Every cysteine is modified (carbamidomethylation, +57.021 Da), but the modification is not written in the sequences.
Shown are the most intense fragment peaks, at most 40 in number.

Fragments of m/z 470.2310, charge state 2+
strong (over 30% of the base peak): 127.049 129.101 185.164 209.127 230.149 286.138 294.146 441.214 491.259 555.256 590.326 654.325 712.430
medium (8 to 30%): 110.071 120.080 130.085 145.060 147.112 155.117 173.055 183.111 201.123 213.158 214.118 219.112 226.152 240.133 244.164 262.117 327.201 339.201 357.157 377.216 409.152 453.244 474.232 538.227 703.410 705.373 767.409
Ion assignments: 120.080: Imm-F, 129.101: y1-H2O, 130.085: y1-NH3, 145.060: a2, 147.112: y1, 173.055: b2, 230.149: y2-CH4SO, 286.138: b3, 294.146: y2, 327.201: LVN internal, 377.216: y3-CH4SO, 409.152: NFM(+15.99) internal, 441.214: y3, 491.259: y4-CH4SO, 538.227: y4-NH3, 555.256: y4, 590.326: y5-CH4SO, 654.325: y5, 703.410: y6-CH4SO, 767.409: y6
Peptide matches: {"GDLVNFM(+15.99)K": 0.99}
Mods: oxidation on M7
Molecular formula: C41H66N10O13S
Monoisotopic mass: 938.4532 Da
Mass error: -6.1 ppm
Bonds covered: 6 of 7
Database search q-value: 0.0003
Source protein: ribonucleoside-diphosphate reductase (Fjoh_4066, A5FCJ5)
Location: 255-262
Species: Flavobacterium johnsoniae
Precursor neutral mass: 938.447 Da
Residues whose order the peaks leave open: G1-D2

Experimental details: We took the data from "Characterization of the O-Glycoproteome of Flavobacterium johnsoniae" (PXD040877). Organism of origin: Flavobacterium johnsoniae UW101. Conditions of this sample: strain: UW101; material: soluble fraction; extract: SDS-PAGE gel bands, trypsin digest. The proteins were cleaved with trypsin. Instrument used: Orbitrap Fusion Lumos.